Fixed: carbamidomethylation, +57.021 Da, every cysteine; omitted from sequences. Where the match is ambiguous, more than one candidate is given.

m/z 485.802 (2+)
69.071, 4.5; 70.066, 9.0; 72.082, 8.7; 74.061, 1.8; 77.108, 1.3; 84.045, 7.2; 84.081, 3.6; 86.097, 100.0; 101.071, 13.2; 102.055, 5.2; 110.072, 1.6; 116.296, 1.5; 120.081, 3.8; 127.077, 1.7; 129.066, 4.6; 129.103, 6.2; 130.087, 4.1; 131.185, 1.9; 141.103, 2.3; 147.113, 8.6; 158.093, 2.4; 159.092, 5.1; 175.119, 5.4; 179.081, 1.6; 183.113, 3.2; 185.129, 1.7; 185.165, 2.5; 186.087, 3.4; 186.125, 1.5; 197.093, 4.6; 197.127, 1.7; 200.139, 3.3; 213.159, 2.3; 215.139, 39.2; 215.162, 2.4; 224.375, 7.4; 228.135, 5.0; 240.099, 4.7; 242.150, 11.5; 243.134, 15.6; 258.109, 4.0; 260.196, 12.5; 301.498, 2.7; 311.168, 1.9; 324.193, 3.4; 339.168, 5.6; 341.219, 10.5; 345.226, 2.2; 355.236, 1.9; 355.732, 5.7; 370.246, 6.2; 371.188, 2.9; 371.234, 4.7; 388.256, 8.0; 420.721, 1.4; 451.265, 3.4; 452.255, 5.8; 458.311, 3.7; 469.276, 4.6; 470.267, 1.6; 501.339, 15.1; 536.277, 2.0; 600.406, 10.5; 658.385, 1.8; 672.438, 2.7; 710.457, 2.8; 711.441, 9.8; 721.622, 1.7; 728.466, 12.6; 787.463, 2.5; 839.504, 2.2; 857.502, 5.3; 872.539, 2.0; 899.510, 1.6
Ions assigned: 147.113: y1 +K; 260.196: y2 +I; 388.256: y3 +Q; 501.339: y4 +L; 600.406: y5 +V; 728.466: y6 +Q; 857.502: y7 +E; 243.134: b2 +IE; 371.188: b3 +Q; 129.103: y1-18; 130.087: y1-17; 370.246: y3-18; 711.441: y6-17; 839.504: y7-18; 452.255: b4-18; 215.139: a2; 185.165: internal-VL-28; 200.139: internal-QV-28; 213.159: internal-VL; 228.135: internal-QV; 240.099: internal-EQ-18; 242.150: internal-LQ; 258.109: internal-EQ; 341.219: internal-QVL; 355.236: internal-LQI; 469.276: internal-QVLQ; 72.082: imm. V; 84.045: imm. E-18; 84.081: imm. K-17; 86.097: imm. L/I; 101.071: imm. Q; 102.055: imm. E
Best match: IEQVLQIK
Chance of being right: 0.99
PTMs: none
Theoretical neutral mass: 969.5859 Da
Share of listed intensity explained: 73%
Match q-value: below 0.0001

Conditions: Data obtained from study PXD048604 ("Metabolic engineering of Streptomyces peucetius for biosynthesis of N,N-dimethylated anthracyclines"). The specimen is from Streptomyces peucetius subsp. caesius. Proteolysis was carried out with trypsin. Precursors were fragmented using HCD; instrument: Q Exactive HF.